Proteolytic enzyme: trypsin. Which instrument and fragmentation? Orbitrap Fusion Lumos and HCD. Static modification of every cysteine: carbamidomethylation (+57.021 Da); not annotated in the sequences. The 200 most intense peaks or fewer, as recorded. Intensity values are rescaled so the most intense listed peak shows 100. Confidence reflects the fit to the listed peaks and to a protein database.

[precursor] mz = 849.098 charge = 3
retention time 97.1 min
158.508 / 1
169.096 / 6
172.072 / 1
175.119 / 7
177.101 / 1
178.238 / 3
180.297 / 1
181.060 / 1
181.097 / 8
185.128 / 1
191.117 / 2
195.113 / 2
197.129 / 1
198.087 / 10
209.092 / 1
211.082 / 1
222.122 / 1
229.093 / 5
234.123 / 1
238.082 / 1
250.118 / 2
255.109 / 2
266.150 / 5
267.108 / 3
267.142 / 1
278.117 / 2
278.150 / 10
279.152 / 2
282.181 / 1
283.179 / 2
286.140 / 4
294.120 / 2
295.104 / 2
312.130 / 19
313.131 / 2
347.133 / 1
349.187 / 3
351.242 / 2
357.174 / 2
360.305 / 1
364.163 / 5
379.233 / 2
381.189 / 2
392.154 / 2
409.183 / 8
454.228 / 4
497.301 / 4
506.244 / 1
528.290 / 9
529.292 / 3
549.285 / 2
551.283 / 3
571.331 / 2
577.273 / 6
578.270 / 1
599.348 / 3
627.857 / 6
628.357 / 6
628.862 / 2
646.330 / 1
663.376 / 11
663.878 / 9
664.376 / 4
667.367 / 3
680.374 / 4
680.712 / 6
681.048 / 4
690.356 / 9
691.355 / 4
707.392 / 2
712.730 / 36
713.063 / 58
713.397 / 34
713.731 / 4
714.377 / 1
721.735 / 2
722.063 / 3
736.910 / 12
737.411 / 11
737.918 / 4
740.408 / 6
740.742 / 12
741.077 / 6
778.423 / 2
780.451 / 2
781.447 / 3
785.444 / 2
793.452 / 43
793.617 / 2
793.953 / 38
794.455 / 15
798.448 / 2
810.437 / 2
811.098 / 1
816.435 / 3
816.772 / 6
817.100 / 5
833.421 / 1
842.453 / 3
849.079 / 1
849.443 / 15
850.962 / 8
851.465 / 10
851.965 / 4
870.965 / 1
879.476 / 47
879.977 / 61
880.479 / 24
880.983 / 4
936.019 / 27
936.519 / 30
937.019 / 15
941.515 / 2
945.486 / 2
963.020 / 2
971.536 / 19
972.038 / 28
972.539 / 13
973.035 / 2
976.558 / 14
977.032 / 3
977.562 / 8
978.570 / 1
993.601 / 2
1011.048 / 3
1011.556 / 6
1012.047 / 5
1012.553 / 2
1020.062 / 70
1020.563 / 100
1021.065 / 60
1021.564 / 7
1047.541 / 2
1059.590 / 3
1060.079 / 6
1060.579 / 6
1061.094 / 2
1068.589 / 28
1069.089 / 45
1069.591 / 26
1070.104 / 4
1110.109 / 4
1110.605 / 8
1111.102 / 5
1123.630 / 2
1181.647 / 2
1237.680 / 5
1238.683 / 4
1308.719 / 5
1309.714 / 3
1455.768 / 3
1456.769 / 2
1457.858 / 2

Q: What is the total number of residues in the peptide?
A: It has 25 residues.

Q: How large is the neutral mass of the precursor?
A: Subtract 1.00728 from the m/z and multiply the result by 3: 2544.272 Da.

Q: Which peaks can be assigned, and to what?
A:
- y1 +R, 175.119
- y5, 528.290
- y9, 993.601
- y9++, 497.301
- y11++ +GF, 599.348
- y12++ +G, 627.857
- y13++ +A, 663.376
- y14++ +F, 736.910
- y15++ +L, 793.452
- y16++ +D, 850.962
- y17++ +G, 879.476
- y18++ +L, 936.019
- y19++ +A, 971.536
- y20++ +P, 1020.062
- y21++ +P, 1068.589
- b3 +GGN, 229.093
- y6-NH3, 667.367
- y7-NH3, 780.451
- y10-NH3, 1123.630
- y12-NH3, 1237.680
- y13-NH3, 1308.719
- y16-NH3++, 842.453
- y17-NH3++, 870.965
- y19-NH3++, 963.020
- y20-NH3++, 1011.556
- y21-H2O++, 1059.590
- y21-NH3++, 1060.079
- y22-H3PO4++, 1110.109
- b3-H2O, 211.082
- b4-H3PO4, 312.130
- b5-H3PO4, 409.183
- b7-H3PO4, 577.273
- b8-H3PO4, 690.356
- parent-H3PO4+++, 816.435
- int(PA), 169.096
- int(GN), 172.072
- int(AL), 185.128
- int(PP), 195.113
- int(PV), 197.129
- int(PPA), 266.150
- int(PAL), 282.181
- int(LGD), 286.140
- int(ALGD), 357.174
- int(PPAL), 379.233
- int(PALGD), 454.228
- int(PPALGD), 551.283
- b4-H3PO4 isotope, 313.131
- y5 isotope, 529.292
- y12++ isotope, 628.357
- y12++ 2nd isotope, 628.862
- y13++ isotope, 663.878
- y13++ 2nd isotope, 664.376
- b8-H3PO4 isotope, 691.355
- y14++ isotope, 737.411
- y14++ 2nd isotope, 737.918
- y15++ isotope, 793.953
- y15++ 2nd isotope, 794.455
- parent-H3PO4+++ isotope, 816.772
- parent-H3PO4+++ 2nd isotope, 817.100
- y16++ isotope, 851.465
- y16++ 2nd isotope, 851.965
- y17++ isotope, 879.977
- y17++ 2nd isotope, 880.479
- y17++ 3rd isotope, 880.983
- y18++ isotope, 936.519
- y18++ 2nd isotope, 937.019
- y19++ isotope, 972.038
- y19++ 2nd isotope, 972.539
- y19++ 3rd isotope, 973.035
- y20++ isotope, 1020.563
- y20++ 2nd isotope, 1021.065
- y20++ 3rd isotope, 1021.564
- y21-NH3++ isotope, 1060.579
- y21++ isotope, 1069.089
- y21++ 2nd isotope, 1069.591
- y22-H3PO4++ isotope, 1110.605
- y22-H3PO4++ 2nd isotope, 1111.102
- y12-NH3 isotope, 1238.683
- y13-NH3 isotope, 1309.714

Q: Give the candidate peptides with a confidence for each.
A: GGNT[Phospho]PPALGDLFAGGFPVLRPAGQR
Confidence in the match: confident, 99%

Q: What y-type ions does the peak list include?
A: y1, y5, y9, y11, y12, y13, y14, y15, y16, y17, y18, y19, y20 and y21.

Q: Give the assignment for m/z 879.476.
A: The peak at m/z 879.476 is the ion y17++, which here means the last 17 residues (GDLFAGGFPVLRPAGQR), charge 2+.

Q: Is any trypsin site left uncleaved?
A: No.

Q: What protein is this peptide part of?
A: WAS/WASL-interacting protein family member 3 (Wipf3, P0C7L0), residues 103 to 127.